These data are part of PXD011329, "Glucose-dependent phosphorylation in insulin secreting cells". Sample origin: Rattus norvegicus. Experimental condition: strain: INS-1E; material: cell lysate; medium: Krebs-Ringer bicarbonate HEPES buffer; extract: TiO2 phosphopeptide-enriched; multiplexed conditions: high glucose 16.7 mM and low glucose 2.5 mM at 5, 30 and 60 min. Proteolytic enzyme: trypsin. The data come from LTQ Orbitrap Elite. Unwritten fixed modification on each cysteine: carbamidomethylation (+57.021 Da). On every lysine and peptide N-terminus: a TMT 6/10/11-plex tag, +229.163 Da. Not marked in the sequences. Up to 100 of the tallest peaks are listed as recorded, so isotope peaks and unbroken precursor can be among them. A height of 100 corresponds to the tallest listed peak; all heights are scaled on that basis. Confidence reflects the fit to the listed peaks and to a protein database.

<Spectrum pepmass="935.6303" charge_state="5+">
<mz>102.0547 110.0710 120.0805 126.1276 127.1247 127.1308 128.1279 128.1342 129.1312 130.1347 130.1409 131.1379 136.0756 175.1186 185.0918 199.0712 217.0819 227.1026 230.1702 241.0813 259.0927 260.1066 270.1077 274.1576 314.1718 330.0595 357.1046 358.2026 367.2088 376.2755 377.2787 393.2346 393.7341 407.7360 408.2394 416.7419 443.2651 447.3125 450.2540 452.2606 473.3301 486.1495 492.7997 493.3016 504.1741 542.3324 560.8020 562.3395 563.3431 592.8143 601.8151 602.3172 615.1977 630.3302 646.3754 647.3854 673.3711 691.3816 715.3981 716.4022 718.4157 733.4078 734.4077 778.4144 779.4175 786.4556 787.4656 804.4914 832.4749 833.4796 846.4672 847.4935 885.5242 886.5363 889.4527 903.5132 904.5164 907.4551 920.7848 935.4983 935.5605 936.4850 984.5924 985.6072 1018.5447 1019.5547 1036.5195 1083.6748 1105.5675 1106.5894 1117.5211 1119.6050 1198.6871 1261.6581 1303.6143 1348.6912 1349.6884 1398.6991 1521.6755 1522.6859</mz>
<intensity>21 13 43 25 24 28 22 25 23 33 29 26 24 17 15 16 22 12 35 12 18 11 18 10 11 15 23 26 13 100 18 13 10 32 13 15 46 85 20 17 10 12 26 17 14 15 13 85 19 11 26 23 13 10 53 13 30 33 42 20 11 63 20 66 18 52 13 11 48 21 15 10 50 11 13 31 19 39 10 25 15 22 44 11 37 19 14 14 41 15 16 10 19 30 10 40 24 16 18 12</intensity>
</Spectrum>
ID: YGPVSVADTT(ph)GSGAADAKDDDDIDLFGSDDEEESEDAK [55%]; YGPVSVADT(ph)TGSGAADAKDDDDIDLFGSDDEEESEDAK [10%]; YGPVSVADTTGS(ph)GAADAKDDDDIDLFGSDDEEESEDAK [10%]; YGPVSVADTTGSGAADAKDDDDIDLFGS(ph)DDEEESEDAK [5%]
Too few site-determining ions to place the modification firmly.
Observed mass: 4673.115 Da
Ions assigned for the leading candidate:
m/z 376.2755: y1
m/z 447.3125: y2
m/z 562.3395: y3
m/z 691.3816: y4
m/z 778.4144: y5
m/z 907.4551: y6
m/z 393.2346: b1
m/z 450.2540: b2
m/z 646.3754: b4
m/z 733.4078: b5
m/z 832.4749: b6
m/z 903.5132: b7
m/z 1018.5447: b8
m/z 673.3711: y4-H2O
m/z 889.4527: y6-H2O
m/z 715.3981: b5-H2O
m/z 199.0712: internal DT-H2O
m/z 217.0819: internal DT
m/z 241.0813: internal EE-H2O
m/z 259.0927: internal EE
m/z 102.0547: imm(E)
m/z 120.0805: imm(F)
m/z 136.0756: imm(Y)
m/z 230.1702: cleaved tag
m/z 126.1276: tag reporter
m/z 127.1247: tag reporter
m/z 127.1308: tag reporter
m/z 128.1279: tag reporter
m/z 128.1342: tag reporter
m/z 129.1312: tag reporter
m/z 130.1347: tag reporter
m/z 130.1409: tag reporter
m/z 131.1379: tag reporter
m/z 377.2787: y1 13C
m/z 563.3431: y3 13C
m/z 716.4022: b5-H2O 13C
m/z 734.4077: b5 13C
m/z 779.4175: y5 13C
m/z 833.4796: b6 13C
m/z 904.5164: b7 13C
m/z 1019.5547: b8 13C